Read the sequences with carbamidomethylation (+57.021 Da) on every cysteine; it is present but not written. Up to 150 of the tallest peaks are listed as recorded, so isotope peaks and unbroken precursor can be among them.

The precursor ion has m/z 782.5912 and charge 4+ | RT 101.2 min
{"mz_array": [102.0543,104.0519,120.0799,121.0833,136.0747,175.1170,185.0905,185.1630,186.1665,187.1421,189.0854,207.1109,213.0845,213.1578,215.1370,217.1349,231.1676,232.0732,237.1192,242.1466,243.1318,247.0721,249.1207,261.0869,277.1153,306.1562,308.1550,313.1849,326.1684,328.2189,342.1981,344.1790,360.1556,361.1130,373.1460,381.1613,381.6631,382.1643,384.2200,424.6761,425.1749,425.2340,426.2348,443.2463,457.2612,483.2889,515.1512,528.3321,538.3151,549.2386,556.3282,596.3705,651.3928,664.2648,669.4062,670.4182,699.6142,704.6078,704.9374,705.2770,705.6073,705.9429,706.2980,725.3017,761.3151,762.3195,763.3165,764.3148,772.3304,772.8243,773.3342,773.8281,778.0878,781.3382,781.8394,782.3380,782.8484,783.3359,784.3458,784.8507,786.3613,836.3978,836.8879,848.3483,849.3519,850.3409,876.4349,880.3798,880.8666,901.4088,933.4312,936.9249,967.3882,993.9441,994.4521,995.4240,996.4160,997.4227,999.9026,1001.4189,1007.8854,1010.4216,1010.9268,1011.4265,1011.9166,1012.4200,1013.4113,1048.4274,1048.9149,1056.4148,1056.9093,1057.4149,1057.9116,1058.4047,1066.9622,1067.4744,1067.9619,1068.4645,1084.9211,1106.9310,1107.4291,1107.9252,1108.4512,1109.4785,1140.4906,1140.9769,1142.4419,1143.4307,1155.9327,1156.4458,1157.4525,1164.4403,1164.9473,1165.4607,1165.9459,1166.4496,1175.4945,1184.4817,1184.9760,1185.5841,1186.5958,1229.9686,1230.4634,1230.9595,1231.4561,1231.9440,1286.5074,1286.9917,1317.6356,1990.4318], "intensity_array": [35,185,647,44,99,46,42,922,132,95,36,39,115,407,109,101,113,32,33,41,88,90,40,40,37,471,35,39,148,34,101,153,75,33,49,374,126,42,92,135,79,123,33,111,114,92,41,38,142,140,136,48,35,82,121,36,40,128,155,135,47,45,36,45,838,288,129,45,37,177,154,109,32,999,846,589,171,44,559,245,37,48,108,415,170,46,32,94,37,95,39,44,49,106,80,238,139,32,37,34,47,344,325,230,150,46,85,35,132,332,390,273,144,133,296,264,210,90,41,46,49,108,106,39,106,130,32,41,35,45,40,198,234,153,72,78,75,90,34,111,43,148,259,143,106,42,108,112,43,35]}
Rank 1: VIETLLMDTPSSYEAAMELFSPDQDMR, carrying a calcium ion in place of two protons (+37.947 Da) at an undetermined site - 90%
Protein match: Uteroglobin (SCGB1A1, P11684); Protein's organism: Homo sapiens; Precursor neutral mass: 3126.336 Da
Fragment annotation: 185.1630 a2, 761.3151 y6, 120.0799 F immonium, 306.1562 y2, 848.3483 y7, 213.1578 b2, 1056.9093 y18(2+) isotope, 381.1613 y6(2+), 1056.4148 y18(2+), 762.3195 y6 isotope, 1057.4149 y18(2+) 2nd isotope, 1230.4634 y21(2+) isotope, 995.4240 y8, 1164.9473 y20(2+) isotope, 1164.4403 y20(2+), 104.0519 M immonium, 849.3519 y7 isotope, 344.1790 int. IET, 326.1684 int. IET-18, 1229.9686 y21(2+), 1057.9116 y18(2+) 3rd isotope, 1230.9595 y21(2+) 2nd isotope, 538.3151 b5-18, 549.2386 y4, 556.3282 b5, 424.6761 y7(2+), 186.1665 a2 isotope, 763.3165 y6 2nd isotope, 381.6631 y6(2+) isotope, 425.2340 b4-18, 669.4062 b6, 213.0845 int. PD, 457.2612 int. IETL, 443.2463 b4, 215.1370 int. TL, 1286.5074 y22(2+), 1107.9252 y19(2+) 2nd isotope, 1231.4561 y21(2+) 3rd isotope, 342.1981 b3, 136.0747 Y immonium, 187.1421 int. TL-28, 247.0721 int. MD, 243.1318 int. IE, 664.2648 y5, 425.1749 y7(2+) isotope, 360.1556 int. LMD, 1107.4291 y19(2+) isotope, 1007.8854 y17(2+), 175.1170 y1, 1106.9310 y19(2+), 764.3148 y6 3rd isotope, 121.0833 F immonium isotope, 382.1643 y6(2+) 2nd isotope, 185.0905 int. PS, 261.0869 int. ME, 528.3321 a5, 1155.9327 y20-17(2+), 102.0543 E immonium, 651.3928 b6-18, 328.2189 int. TLL, 426.2348 b4-18 isotope, 778.0878 precursor-18(4+)

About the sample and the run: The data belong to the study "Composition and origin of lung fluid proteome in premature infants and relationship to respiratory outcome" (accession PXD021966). organism=Homo sapiens. The sample: material: tracheal aspirate; clinical group: intubated premature infant with lung injury. Proteins were digested with trypsin. Spectra from Q Exactive, fragmentation method HCD.